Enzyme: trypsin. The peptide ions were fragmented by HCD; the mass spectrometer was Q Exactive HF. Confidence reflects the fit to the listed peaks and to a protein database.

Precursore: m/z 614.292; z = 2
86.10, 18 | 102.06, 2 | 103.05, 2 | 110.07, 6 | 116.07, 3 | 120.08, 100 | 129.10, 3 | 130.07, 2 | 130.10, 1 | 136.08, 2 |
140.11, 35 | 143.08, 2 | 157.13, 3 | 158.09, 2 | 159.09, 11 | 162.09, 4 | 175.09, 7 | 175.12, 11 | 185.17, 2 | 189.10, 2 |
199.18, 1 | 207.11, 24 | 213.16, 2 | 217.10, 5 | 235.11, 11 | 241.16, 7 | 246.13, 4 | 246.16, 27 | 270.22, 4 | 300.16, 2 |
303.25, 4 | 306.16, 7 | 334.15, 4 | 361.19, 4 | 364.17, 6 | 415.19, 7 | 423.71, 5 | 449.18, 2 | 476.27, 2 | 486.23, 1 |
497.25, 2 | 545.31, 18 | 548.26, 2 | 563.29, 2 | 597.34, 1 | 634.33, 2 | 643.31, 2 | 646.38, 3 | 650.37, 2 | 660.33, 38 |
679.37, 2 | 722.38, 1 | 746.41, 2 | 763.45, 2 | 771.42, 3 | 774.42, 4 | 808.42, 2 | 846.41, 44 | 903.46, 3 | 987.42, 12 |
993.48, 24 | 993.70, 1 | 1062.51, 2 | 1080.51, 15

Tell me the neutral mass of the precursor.
It comes to 1226.569 Da, via (m/z − 1.00728) × 2.

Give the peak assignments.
[(120.08, "F immonium"), (158.09, "y1-NH3"), (159.09, "W immonium"), (175.12, "y1"), (207.11, "a2"), (217.10, "b2-H2O"), (235.11, "b2"), (246.16, "y2"), (300.16, "int. DK[Propionyl]"), (306.16, "int. FW-CO"), (334.15, "int. FW"), (361.19, "y3"), (364.17, "b3-H2O"), (415.19, "y6-NH3(2+)"), (423.71, "y6(2+)"), (449.18, "int. FWD"), (497.25, "y7(2+)"), (545.31, "y4"), (660.33, "y5"), (846.41, "y6"), (993.48, "y7"), (1080.51, "y8")]

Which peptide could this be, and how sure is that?
FSFWDK[Propionyl]DAR
How sure: 0.90

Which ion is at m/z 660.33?
The peak at m/z 660.33 comes from y5, that is, the last 5 residues (DKDAR), charge 1+.

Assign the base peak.
The ion observed at m/z 120.08 is F immonium. It represents the immonium ion of phenylalanine.

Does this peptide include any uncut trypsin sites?
There are none.